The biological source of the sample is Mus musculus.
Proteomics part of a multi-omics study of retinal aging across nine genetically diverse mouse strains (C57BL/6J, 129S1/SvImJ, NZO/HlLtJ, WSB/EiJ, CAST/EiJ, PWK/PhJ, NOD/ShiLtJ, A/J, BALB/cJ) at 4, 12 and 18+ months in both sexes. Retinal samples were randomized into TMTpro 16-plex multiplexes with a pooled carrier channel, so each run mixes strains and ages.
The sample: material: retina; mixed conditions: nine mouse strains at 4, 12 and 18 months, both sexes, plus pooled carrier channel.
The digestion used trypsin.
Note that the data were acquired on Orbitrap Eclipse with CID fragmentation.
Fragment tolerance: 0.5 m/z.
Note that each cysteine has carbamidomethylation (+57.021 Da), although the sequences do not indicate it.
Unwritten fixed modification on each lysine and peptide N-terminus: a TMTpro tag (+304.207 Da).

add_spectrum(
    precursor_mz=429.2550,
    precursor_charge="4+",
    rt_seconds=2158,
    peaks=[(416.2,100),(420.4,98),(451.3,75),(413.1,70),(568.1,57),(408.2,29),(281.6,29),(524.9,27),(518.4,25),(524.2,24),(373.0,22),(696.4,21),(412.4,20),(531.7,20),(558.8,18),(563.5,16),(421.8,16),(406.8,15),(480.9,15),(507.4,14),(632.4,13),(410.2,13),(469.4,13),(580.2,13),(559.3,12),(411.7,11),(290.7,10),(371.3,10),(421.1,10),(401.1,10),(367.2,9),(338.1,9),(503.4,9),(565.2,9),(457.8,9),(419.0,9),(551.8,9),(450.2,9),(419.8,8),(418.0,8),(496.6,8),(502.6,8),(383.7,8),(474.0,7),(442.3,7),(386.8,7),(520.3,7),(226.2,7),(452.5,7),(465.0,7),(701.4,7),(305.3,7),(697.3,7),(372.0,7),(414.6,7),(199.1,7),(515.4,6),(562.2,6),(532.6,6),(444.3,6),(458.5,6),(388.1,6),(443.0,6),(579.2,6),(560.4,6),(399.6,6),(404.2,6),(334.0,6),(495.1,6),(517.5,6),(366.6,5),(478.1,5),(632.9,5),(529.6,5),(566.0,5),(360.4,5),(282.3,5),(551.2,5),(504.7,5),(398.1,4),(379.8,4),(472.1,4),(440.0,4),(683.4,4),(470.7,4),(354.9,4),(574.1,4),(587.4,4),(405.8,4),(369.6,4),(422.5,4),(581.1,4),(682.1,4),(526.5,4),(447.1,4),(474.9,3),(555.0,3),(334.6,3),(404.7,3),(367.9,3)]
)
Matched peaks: {"b5²⁺": 416.2, "y1": 451.3, "y1 isotope": 452.5, "b6²⁺": 480.9, "b7²⁺": 524.2, "b8²⁺": 568.1, "y2": 580.2, "y2 isotope": 581.1, "b9²⁺": 632.4}
Assignment: RATVVESSEK
Confidence: firm
Other contenders: nothing close
Modifications: only the fixed ones
Formula: C61[13C]14H130N16[15N]4O24
Error: -0.5 ppm
Share of listed intensity explained: 25%
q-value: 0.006
Protein's organism: Mus musculus
Precursor neutral mass: 1712.991 Da
Residues the ladder does not order: R1-V5